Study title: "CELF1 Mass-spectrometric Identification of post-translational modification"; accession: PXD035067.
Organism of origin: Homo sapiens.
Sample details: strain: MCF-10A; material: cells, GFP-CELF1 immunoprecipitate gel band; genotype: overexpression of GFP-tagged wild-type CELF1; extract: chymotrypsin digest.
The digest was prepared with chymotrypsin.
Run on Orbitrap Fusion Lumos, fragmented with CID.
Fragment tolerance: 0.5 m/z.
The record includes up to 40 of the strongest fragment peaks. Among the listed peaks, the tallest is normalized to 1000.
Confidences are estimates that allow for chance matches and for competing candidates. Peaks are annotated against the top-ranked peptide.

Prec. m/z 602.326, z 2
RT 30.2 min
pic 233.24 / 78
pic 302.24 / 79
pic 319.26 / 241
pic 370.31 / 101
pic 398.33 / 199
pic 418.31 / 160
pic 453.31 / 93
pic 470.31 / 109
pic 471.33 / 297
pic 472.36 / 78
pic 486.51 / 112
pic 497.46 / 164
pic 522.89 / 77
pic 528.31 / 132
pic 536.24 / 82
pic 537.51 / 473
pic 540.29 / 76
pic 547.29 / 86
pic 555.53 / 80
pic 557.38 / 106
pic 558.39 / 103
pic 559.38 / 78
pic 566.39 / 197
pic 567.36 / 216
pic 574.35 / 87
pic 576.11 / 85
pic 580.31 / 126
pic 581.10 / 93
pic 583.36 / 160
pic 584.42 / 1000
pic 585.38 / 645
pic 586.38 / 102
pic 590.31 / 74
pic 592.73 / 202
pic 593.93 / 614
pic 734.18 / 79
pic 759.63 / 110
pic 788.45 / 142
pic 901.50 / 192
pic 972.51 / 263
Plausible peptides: none found